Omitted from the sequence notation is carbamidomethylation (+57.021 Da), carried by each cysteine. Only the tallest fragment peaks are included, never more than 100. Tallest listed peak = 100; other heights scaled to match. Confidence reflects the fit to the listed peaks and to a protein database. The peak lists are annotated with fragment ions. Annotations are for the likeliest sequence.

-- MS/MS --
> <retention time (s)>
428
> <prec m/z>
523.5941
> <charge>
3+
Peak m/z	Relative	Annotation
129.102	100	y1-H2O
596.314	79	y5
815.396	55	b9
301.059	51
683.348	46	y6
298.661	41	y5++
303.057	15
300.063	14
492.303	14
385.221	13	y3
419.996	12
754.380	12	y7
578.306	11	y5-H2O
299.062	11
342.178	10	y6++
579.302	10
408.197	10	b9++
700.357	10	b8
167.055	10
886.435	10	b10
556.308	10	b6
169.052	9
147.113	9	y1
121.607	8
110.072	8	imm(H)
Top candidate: KIEGGAGSDASPNHTK (90%)
Modifications: none | Intensity explained: 73% | Bond coverage: 7 of 15 | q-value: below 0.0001 | Observed mass: 1567.760 Da | Order not fixed by the main ion series: K1-A6, G7-S8, P12-N13, H14-T15

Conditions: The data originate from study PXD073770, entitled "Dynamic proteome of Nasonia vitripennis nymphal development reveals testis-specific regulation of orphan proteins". In terms of species, the sample is from Nasonia vitripennis. The protease here was trypsin. For these measurements the instrument was Q Exactive HF.